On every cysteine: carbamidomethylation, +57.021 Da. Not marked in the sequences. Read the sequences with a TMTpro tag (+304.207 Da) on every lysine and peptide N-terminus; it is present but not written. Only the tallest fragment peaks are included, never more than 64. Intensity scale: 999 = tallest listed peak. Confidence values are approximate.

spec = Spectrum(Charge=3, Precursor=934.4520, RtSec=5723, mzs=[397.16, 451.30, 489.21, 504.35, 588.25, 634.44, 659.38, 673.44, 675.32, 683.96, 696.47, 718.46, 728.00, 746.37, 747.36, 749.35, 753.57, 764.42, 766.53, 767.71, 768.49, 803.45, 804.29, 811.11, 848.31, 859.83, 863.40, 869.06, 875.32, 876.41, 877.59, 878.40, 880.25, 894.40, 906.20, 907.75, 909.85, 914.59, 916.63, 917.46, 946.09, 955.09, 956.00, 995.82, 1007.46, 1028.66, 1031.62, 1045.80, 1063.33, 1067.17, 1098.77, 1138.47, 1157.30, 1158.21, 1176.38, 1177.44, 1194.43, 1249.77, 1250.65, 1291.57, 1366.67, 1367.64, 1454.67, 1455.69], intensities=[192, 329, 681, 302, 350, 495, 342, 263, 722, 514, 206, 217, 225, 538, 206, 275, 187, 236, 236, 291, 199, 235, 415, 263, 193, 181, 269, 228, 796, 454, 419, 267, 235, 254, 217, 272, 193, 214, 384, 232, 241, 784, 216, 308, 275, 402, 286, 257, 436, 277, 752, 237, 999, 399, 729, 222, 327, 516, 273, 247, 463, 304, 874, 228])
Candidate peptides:
  AGAAN(+0.98)GFLMEVCVDSVESAVNAER - 90%
Modifications: deamidation on N5; Mass error: +0.3 ppm; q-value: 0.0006; From protein: Copper homeostasis protein cutC homolog (CUTC, Q9NTM9); Protein positions: 20-43; Neutral mass: 2800.334 Da
Annotation: {"489.21": "y4", "504.35": "b3", "588.25": "y5", "659.38": "y6", "718.46": "y13(2+)", "746.37": "y7", "767.71": "y14(2+)", "875.32": "y8", "876.41": "y8 isotope", "894.40": "b7", "914.59": "b15(2+)", "1007.46": "b8", "1028.66": "b17(2+)", "1138.47": "b9", "1157.30": "b20(2+)", "1176.38": "y11", "1177.44": "y11 isotope", "1249.77": "b22(2+)", "1366.67": "b11", "1367.64": "b11 isotope"}

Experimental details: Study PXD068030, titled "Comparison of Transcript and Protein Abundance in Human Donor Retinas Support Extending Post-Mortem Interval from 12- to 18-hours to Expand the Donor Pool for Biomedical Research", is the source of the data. organism=Homo sapiens. The sample: material: retina (macular punch inferior to fovea); mixed in multiplex: post-mortem interval 12 h and 18 h, 7 donors; fraction: high pH fraction 21% acetonitrile. Proteins were digested with trypsin. Fragmentation was carried out by CID, with Orbitrap Eclipse as the instrument. Expect fragment mass errors of up to 0.5 m/z.